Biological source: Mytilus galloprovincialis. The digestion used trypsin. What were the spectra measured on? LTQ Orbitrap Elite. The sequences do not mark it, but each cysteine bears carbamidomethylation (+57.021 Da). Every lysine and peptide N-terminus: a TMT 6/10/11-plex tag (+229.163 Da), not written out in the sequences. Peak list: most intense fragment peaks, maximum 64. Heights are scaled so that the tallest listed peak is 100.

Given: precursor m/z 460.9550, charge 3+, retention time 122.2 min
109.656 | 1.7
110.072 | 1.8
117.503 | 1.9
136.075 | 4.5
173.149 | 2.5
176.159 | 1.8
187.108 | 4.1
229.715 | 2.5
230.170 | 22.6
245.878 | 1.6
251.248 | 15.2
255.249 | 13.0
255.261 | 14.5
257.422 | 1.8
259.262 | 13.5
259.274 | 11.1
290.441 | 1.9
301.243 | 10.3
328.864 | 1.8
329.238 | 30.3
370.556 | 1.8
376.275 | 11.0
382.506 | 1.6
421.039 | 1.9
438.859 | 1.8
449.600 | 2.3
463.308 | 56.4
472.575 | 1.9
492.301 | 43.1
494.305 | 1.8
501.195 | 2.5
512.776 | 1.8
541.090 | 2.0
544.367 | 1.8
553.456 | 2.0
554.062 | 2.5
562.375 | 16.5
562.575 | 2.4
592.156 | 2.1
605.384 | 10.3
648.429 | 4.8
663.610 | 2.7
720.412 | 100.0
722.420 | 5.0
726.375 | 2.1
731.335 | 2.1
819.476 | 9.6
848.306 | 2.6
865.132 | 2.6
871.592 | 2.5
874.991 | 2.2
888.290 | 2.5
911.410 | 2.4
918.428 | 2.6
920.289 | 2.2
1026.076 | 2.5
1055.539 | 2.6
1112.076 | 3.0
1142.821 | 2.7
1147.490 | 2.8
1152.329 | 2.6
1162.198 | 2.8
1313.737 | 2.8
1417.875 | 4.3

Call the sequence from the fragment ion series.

With m/z 460.9550 and charge 3+, the precursor has a neutral mass of 1379.843 Da.

y ions read from the C-terminal end; the starting point is water plus a proton (19.018):
y1 376.275: +357.257 = K(+229.16)
y2 463.308: +87.033 = S
y3 562.375: +99.067 = V
Step from the final y ion to the whole peptide (MH+): 818.48 = unidentified residues

b series, N-terminal residue first, counted from a proton (1.007):
b1 329.238: +328.231 = V with the terminal +229.16
b2 492.301: +163.063 = Y
b3 605.384: +113.083 = L/I
b4 720.412: +115.028 = D
b5 819.476: +99.064 = V
Going from the last b ion to the whole peptide (MH+ minus water): 543.36 = unidentified residues

Peptide matched to the spectrum: VYIDVVSK, computed mass 1379.843 Da. The masses do not tell L from I, so that choice is not read from the ladders.

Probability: 99%
Assignments: y1 376.275; y2 463.308; y3 562.375; b1 329.238; b2 492.301; b3 605.384; b4 720.412; b5 819.476; y3-H2O 544.367; a1 301.243; internal VS 187.108; immonium Y 136.075; whole tag 230.170